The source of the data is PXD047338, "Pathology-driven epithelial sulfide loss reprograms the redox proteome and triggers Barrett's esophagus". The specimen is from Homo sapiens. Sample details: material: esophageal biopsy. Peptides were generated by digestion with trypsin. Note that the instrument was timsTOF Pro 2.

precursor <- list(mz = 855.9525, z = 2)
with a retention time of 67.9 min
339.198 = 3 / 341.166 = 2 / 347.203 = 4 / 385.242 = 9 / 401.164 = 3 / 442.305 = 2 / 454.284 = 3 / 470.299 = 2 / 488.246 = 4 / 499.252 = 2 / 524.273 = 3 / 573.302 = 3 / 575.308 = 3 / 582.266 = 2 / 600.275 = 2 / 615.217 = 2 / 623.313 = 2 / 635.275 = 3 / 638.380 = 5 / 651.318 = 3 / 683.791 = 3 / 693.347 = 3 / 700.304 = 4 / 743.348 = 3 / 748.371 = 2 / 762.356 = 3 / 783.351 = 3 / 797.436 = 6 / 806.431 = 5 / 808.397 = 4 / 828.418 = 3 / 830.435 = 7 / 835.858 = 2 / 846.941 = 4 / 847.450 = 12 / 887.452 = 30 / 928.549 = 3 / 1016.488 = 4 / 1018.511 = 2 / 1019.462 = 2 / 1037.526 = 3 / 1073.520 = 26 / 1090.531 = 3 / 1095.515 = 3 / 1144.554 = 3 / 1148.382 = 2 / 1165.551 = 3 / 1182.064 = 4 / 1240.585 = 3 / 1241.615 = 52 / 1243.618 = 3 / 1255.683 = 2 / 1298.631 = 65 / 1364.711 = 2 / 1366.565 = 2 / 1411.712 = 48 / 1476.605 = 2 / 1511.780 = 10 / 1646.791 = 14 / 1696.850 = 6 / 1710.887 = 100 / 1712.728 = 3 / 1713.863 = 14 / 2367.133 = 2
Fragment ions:
347.20 → y3
442.31 → a5
470.30 → b5
575.31 → y5
638.38 → b7
806.43 → b9-H2O
830.44 → y8
846.94 → parent-H2O 2+
847.45 → parent-NH3 2+
887.45 → y9
1016.49 → y10
1073.52 → y11
1144.55 → y12
1241.62 → y13
1298.63 → y14
1364.71 → b15
1411.71 → y15
Rank 1: LSVLGPAGEGPSAEVTAR (prob. 99%)
Mods: none | Chemical formula: C73H123N21O26 | Monoisotopic mass: 1709.8948 Da | From protein: Collagen alpha-1(VII) chain (COL7A1, Q02388) | Protein's organism: Homo sapiens | Neutral mass: 1709.890 Da | Residues the ladder does not order: L1-V3, P11-A13, E14-V15, T16-R18